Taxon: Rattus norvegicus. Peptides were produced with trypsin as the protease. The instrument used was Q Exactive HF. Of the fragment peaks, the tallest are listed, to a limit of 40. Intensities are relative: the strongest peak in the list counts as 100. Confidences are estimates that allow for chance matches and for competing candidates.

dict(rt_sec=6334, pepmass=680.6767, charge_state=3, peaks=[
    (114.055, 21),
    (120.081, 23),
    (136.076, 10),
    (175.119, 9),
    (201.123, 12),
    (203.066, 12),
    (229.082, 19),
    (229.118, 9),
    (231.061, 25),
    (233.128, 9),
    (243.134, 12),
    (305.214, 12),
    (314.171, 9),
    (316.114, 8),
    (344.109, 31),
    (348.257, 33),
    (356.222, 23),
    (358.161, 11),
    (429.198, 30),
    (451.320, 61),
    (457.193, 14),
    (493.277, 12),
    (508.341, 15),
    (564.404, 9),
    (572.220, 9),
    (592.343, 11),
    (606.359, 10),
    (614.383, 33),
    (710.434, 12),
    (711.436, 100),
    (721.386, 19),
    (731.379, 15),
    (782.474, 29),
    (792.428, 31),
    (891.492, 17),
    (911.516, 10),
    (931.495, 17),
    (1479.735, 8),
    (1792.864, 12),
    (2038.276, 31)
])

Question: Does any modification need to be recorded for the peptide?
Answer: Modified: yes (acetylation on the N-terminus and a TMTpro tag on K15).

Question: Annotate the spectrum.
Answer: 451.320 = y1 +K(tmtpro), 614.383 = y2 +Y, 711.436 = y3 +P, 356.222 = y3^2, 782.474 = y4 +A, 911.516 = y5 +E, 114.055 = b1 +(ac)-A, 229.082 = b2 +D, 344.109 = b3 +D, 457.193 = b4 +I, 572.220 = b5 +D, 316.114 = a3, 429.198 = a4, 201.123 = int. DI-CO, 203.066 = int. DD-CO, 229.118 = int. DI, 231.061 = int. DD, 243.134 = int. IE, 314.171 = int. IEA, 358.161 = int. DIE, 136.076 = Imm-Y, 305.214 = tag ion

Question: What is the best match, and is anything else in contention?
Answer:
  (ac)-ADDIDIEAMLEAPYK(tmtpro) | 99%

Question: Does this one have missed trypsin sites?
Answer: There are none.

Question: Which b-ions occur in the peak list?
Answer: b1, b2, b3, b4 and b5.

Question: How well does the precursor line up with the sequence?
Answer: theoretical_mz=680.6771; error=-0.5 ppm.

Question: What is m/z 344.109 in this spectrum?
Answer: Assignment for m/z 344.109: b3, i.e. the first 3 residues (ADD), charge 1+.